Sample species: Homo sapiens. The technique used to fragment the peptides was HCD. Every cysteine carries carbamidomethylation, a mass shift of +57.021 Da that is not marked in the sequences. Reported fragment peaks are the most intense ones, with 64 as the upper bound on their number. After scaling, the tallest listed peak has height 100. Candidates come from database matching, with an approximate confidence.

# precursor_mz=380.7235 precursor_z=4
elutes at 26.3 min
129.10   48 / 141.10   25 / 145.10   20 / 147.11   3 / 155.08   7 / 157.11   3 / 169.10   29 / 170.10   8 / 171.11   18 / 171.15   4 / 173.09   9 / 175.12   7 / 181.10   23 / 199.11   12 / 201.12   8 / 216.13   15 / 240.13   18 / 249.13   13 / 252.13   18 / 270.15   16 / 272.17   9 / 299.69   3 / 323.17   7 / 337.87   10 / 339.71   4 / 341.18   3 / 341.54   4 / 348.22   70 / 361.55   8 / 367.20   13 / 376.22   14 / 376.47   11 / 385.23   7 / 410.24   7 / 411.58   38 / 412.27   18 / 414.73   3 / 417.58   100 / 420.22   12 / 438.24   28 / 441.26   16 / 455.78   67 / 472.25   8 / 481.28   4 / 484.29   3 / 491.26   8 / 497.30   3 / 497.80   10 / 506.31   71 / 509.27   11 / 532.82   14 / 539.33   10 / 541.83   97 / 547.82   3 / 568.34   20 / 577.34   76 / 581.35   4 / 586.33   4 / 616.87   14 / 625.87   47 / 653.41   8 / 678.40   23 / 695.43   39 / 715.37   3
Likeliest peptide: PTAPAATSKPGLRPR
Match confidence: 99%
Modifications: none
Matched intensity: 86%
Bonds covered: 11 of 14
Taxon: Homo sapiens
Residues whose order the peaks leave open: P1-T2, G11-R13
Fragment assignments: 141.10: AP-CO internal, 145.10: TA-CO internal, 155.08: PG internal, 157.11: y1-H2O, 169.10: AP internal, 171.11: a2, 173.09: TA internal, 175.12: y1, 181.10: b2-H2O, 199.11: b2, 216.13: SK internal, 240.13: APA internal, 252.13: b3-H2O, 270.15: b3, 272.17: y2, 299.69: y5++, 337.87: y9+++, 339.71: y6-NH3++, 341.18: TAPA internal, 348.22: y6++, 361.55: y10+++, 367.20: b4, 376.22: prec-H2O++++, 376.47: prec-NH3++++, 385.23: y11+++, 410.24: a5, 412.27: y7++, 417.58: y12+++, 420.22: b5-H2O, 438.24: b5, 441.26: y13+++, 455.78: y8++, 481.28: a6, 491.26: b6-H2O, 497.80: y9-NH3++, 506.31: y9++, 509.27: b6, 532.82: y10-H2O++, 541.83: y10++, 568.34: y11-H2O++, 577.34: y11++, 581.35: y5-NH3, 616.87: y12-H2O++, 625.87: y12++, 678.40: y6-NH3, 695.43: y6